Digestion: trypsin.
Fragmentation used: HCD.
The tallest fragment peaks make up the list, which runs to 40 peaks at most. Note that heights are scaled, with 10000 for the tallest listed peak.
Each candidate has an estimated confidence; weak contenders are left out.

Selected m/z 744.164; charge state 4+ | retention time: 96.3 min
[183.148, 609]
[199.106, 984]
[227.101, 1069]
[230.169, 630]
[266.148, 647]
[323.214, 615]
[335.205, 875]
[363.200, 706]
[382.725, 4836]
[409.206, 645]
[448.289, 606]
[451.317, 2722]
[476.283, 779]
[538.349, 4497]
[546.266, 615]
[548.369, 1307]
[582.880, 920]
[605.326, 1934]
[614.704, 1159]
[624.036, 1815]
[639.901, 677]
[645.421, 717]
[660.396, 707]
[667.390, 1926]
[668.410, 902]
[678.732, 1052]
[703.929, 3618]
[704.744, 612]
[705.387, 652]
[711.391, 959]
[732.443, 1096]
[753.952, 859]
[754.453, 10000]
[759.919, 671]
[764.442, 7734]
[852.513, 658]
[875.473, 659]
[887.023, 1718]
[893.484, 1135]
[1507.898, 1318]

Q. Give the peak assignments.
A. 451.317 is y1 +K(+304.21) | 538.349 is y2 +S | 667.390 is y3 +E | 764.442 is y4 +P | 382.725 is y4 2+ | 893.484 is y5 +E | 582.880 is b5 2+ | 639.901 is b6 2+ +N | 668.410 is b7 2+ +G | 703.929 is b8 2+ +A | 1507.898 is b9 +T | 754.453 is b9 2+ | 852.513 is b11 2+ +PV | 875.473 is y5-H2O | 887.023 is b12-H3PO4 2+ | 199.106 is int(TP) | 227.101 is int(EP)

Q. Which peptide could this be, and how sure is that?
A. (+304.21)-K(+304.21)LSQVNGATPVS(+79.97)PIEPESK(+304.21) (0.99)

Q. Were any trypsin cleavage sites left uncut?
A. Yes; the enzyme missed 1, after K1.

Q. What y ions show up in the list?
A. y1, y2, y3, y4 and y5.

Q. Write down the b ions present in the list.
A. b5, b6, b7, b8, b9 and b11.